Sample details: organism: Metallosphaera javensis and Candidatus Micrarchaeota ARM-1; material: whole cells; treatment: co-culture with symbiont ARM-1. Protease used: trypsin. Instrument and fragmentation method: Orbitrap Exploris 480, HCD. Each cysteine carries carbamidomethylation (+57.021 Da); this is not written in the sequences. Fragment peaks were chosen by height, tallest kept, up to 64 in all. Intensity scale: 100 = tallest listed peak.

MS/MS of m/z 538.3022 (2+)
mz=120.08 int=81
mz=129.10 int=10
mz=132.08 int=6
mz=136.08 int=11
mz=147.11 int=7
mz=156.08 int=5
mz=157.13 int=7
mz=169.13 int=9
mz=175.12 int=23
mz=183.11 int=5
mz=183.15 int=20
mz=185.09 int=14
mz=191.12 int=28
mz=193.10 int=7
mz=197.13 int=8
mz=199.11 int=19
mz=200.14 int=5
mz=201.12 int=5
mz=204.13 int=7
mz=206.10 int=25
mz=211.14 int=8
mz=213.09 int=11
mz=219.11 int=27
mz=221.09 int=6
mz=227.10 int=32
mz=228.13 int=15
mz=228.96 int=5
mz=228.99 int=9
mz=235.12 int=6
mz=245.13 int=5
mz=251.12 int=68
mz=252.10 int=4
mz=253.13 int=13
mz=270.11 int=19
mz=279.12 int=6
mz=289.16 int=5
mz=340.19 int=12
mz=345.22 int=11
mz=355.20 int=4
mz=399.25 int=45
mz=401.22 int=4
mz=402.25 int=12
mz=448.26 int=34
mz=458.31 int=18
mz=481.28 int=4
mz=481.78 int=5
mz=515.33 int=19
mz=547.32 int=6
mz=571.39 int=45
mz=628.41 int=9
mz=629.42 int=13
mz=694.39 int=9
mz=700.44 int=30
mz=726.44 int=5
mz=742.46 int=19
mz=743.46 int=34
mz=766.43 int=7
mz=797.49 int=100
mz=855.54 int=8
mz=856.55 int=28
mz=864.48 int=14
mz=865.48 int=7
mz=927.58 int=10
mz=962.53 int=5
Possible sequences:
- MFPELLGIR, confident
Modified residues: none
Elemental formula: C50H82N12O12S
Theoretical neutral mass: 1074.5896 Da
Precursor mass error: +0.2 ppm
Matched intensity: 46%
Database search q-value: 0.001
Measured neutral mass: 1074.590 Da
Peaks accounted for:
mz=120.08 int=81 = F immonium
mz=129.10 int=10 = unassigned
mz=132.08 int=6 = unassigned
mz=136.08 int=11 = unassigned
mz=147.11 int=7 = unassigned
mz=156.08 int=5 = unassigned
mz=157.13 int=7 = unassigned
mz=169.13 int=9 = unassigned
mz=175.12 int=23 = y1
mz=183.11 int=5 = unassigned
mz=183.15 int=20 = unassigned
mz=185.09 int=14 = unassigned
mz=191.12 int=28 = unassigned
mz=193.10 int=7 = unassigned
mz=197.13 int=8 = unassigned
mz=199.11 int=19 = int. PE-CO
mz=200.14 int=5 = unassigned
mz=201.12 int=5 = unassigned
mz=204.13 int=7 = unassigned
mz=206.10 int=25 = unassigned
mz=211.14 int=8 = unassigned
mz=213.09 int=11 = unassigned
mz=219.11 int=27 = unassigned
mz=221.09 int=6 = unassigned
mz=227.10 int=32 = int. PE
mz=228.13 int=15 = unassigned
mz=228.96 int=5 = unassigned
mz=228.99 int=9 = unassigned
mz=235.12 int=6 = unassigned
mz=245.13 int=5 = int. FP
mz=251.12 int=68 = a2
mz=252.10 int=4 = unassigned
mz=253.13 int=13 = unassigned
mz=270.11 int=19 = unassigned
mz=279.12 int=6 = b2
mz=289.16 int=5 = unassigned
mz=340.19 int=12 = int. PEL
mz=345.22 int=11 = y3
mz=355.20 int=4 = unassigned
mz=399.25 int=45 = y7++
mz=401.22 int=4 = unassigned
mz=402.25 int=12 = unassigned
mz=448.26 int=34 = unassigned
mz=458.31 int=18 = y4
mz=481.28 int=4 = unassigned
mz=481.78 int=5 = unassigned
mz=515.33 int=19 = unassigned
mz=547.32 int=6 = unassigned
mz=571.39 int=45 = y5
mz=628.41 int=9 = unassigned
mz=629.42 int=13 = unassigned
mz=694.39 int=9 = unassigned
mz=700.44 int=30 = y6
mz=726.44 int=5 = unassigned
mz=742.46 int=19 = unassigned
mz=743.46 int=34 = unassigned
mz=766.43 int=7 = unassigned
mz=797.49 int=100 = y7
mz=855.54 int=8 = unassigned
mz=856.55 int=28 = unassigned
mz=864.48 int=14 = unassigned
mz=865.48 int=7 = unassigned
mz=927.58 int=10 = unassigned
mz=962.53 int=5 = unassigned